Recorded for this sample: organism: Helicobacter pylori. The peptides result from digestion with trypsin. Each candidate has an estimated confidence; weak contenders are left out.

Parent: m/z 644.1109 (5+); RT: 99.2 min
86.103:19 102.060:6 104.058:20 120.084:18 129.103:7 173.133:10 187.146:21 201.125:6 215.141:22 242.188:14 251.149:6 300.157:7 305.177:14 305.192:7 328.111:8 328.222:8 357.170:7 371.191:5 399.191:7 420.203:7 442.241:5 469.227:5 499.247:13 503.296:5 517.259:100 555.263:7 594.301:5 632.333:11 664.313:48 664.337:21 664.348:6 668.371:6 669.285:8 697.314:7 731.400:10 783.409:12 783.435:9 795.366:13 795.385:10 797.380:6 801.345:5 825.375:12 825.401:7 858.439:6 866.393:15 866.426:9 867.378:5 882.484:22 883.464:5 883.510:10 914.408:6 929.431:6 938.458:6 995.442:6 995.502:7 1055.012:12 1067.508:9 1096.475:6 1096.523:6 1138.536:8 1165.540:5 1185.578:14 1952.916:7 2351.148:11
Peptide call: TLLKPDDVMDGVASMIHEVGIEAMFPDGTK
Chance of being right: 99%
Mods: none | Calculated mass: 3215.5553 Da | Matched intensity: 48% | Bonds covered: 15 of 29 | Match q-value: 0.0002
Annotated peaks:
y1-18 129.103
a2 187.146
b2 215.141
internal IH 251.149
y3 305.177
internal PDD 328.111
b3 328.222
internal GIEA 371.191
y4 420.203
y5-18 499.247
y5 517.259
y6 664.337
b7 783.435
y7 795.366
y8 866.393
b8 882.484
y9 995.442
b9-18 995.502
b20^2 1055.012
y11 1165.540
b11 1185.578
b18 1952.916
b22 2351.148